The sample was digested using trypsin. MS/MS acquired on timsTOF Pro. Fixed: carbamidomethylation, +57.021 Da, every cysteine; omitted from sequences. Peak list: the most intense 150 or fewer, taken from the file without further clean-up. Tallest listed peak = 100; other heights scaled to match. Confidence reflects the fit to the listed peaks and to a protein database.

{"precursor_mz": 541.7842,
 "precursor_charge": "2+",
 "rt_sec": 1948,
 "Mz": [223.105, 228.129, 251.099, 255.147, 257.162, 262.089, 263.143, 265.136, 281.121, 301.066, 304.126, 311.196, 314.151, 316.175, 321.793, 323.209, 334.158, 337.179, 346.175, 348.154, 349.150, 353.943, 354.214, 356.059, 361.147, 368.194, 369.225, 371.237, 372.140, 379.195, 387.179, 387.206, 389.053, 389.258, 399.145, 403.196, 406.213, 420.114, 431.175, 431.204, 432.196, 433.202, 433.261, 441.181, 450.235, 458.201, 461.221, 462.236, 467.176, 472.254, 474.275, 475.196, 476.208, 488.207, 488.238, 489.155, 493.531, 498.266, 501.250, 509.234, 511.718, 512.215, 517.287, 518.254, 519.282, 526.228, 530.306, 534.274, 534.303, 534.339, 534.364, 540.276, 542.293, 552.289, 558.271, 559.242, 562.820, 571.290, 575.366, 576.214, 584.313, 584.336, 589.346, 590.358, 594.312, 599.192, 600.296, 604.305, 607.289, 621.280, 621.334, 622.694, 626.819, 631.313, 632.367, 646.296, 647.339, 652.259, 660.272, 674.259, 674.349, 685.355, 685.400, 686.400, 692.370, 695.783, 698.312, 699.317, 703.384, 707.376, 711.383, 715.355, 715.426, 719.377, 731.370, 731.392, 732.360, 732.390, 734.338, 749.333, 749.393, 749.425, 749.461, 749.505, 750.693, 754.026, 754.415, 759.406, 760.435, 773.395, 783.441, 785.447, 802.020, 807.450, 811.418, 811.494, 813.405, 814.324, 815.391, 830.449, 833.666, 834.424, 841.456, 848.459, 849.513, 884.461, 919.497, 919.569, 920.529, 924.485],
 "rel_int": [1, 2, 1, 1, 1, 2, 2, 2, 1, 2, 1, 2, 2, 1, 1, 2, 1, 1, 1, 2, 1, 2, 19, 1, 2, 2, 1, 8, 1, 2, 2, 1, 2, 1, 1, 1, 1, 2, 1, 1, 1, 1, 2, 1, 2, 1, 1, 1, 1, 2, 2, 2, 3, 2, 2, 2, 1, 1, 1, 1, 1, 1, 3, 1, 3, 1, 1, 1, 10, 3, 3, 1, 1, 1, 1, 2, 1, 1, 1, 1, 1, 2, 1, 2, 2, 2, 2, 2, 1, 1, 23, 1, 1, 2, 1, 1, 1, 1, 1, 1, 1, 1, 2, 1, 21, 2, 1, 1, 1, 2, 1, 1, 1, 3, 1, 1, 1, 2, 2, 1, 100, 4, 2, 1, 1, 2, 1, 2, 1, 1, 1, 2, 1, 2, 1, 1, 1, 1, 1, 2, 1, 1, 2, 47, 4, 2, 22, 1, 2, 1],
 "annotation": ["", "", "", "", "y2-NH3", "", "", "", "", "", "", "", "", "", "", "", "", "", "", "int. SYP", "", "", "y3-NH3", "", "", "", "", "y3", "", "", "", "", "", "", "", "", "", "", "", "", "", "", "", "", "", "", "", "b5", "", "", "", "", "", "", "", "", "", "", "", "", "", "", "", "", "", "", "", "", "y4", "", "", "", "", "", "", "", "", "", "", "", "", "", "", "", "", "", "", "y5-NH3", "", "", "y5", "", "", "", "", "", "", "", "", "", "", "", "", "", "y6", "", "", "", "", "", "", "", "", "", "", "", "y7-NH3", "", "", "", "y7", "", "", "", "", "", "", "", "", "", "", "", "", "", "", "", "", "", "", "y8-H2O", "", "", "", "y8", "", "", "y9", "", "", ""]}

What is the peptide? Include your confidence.
  YAVGASYPVR, near certain